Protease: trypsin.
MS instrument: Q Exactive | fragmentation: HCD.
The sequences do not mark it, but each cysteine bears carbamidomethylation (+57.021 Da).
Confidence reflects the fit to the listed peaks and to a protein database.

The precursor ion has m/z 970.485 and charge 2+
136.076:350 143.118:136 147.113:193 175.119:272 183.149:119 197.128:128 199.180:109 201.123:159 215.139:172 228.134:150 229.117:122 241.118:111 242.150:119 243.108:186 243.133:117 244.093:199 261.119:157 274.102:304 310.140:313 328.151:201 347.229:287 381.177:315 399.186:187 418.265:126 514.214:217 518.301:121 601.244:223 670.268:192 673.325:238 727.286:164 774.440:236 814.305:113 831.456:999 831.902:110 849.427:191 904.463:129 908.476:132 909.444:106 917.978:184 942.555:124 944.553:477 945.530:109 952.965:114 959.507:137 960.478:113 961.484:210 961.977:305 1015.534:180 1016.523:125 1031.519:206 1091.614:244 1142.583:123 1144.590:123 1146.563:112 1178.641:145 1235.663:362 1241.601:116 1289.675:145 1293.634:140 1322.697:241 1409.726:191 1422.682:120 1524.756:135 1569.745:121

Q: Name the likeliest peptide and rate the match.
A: EIKFEFDTVDKLDVQN (high, 99%)

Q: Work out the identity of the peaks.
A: 215.139: a2; 243.108: y2-H2O; 243.133: b2; 244.093: y2-NH3; 261.119: y2; 518.301: b4; 831.902: b14-NH3^2; 849.427: y14^2; 904.463: b15^2; 909.444: b7; 961.484: precursor-H2O^2; 961.977: precursor-NH3^2; 1031.519: y9; 1146.563: y10; 1293.634: y11; 1422.682: y12; 1569.745: y13